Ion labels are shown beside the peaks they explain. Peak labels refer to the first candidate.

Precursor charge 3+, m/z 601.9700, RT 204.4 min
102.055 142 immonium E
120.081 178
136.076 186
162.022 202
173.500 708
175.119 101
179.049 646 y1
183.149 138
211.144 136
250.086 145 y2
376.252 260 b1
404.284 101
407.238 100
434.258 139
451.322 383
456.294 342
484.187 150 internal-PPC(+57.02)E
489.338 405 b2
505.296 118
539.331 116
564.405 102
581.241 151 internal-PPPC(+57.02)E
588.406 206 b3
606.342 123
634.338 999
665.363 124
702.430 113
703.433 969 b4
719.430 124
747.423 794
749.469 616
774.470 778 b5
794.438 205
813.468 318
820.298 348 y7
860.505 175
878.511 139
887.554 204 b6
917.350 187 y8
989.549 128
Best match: (+304.21)-AIVDALPPPC(+57.02)ESAC(+57.02) - 99%
Formula: C71[13C]7H127N17[15N]2O25S2
Mass error: +0.8 ppm
Explained intensity: 40%
Cleavages seen: 9 of 13
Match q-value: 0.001
From protein: Inorganic pyrophosphatase (Ppa1, Q9D819)
Termini: one end was not made by the enzyme
Order not shown by the fragments: P8-S12

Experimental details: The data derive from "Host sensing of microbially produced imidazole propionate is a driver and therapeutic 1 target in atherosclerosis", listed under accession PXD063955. Source organism: Mus musculus. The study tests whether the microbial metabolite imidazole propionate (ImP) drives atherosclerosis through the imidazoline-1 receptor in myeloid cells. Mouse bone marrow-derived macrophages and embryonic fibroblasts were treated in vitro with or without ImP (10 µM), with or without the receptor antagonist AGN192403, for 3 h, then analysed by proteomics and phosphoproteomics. Protease for the digest: trypsin. How were the spectra acquired? On Orbitrap Fusion, using HCD.